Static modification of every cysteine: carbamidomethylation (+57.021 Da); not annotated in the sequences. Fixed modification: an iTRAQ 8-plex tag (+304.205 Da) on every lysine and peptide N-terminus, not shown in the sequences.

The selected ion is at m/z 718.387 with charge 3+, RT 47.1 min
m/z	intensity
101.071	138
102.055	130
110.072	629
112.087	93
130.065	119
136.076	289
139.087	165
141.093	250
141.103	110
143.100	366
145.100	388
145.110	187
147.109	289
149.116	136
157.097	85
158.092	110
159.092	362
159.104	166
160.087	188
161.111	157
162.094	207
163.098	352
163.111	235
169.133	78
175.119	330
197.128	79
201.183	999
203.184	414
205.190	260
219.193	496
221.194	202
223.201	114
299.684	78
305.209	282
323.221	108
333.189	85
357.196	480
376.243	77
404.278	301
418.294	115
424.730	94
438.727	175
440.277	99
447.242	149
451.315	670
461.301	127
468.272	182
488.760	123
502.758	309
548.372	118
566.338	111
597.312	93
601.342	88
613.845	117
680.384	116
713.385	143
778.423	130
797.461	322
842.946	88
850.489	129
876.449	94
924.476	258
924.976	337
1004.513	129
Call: VGHDYQWIGLNDK
Assignment confidence: high, 99%
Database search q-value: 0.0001; Observed mass: 2152.139 Da; Residues the ladder does not order: W7-I8, G9-L10
Identified fragments:
101.071  imm(Q)
110.072  imm(H)
136.076  imm(Y)
159.092  imm(W)
299.684  b3 2+
305.209  tag ion
357.196  b4 2+
404.278  b1
438.727  b5 2+
451.315  y1
461.301  b2
502.758  b6 2+
566.338  y2
680.384  y3
713.385  b4
850.489  y5
876.449  b5
1004.513  b6

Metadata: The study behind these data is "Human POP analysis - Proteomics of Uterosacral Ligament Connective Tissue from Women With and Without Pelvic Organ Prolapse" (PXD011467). The sample was taken from Homo sapiens. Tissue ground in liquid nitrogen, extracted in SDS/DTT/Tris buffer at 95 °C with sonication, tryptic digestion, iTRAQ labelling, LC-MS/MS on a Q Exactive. Conditions of this sample: material: uterosacral ligament connective tissue. The peptides come from proteins digested with trypsin. Source instrument: Q Exactive.